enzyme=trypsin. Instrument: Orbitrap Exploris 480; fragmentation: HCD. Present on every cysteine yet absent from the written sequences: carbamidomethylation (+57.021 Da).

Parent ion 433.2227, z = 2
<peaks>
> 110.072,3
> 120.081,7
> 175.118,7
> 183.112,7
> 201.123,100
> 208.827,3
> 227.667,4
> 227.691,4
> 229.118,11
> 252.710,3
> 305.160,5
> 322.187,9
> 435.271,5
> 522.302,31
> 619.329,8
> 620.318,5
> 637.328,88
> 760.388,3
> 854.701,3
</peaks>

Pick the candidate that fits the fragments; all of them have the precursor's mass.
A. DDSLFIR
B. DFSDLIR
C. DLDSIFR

Answer C: DLDSIFR. How many b and y ions does each candidate match? 2 for A, 1 for B and 6 for C.

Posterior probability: 99%
Matched peaks: 201.123 [a2] | 637.328 [y5] | 522.302 [y4] | 229.118 [b2] | 322.187 [y2] | 120.081 [immonium F] | 175.118 [y1] | 435.271 [y3] | 305.160 [y2-NH3]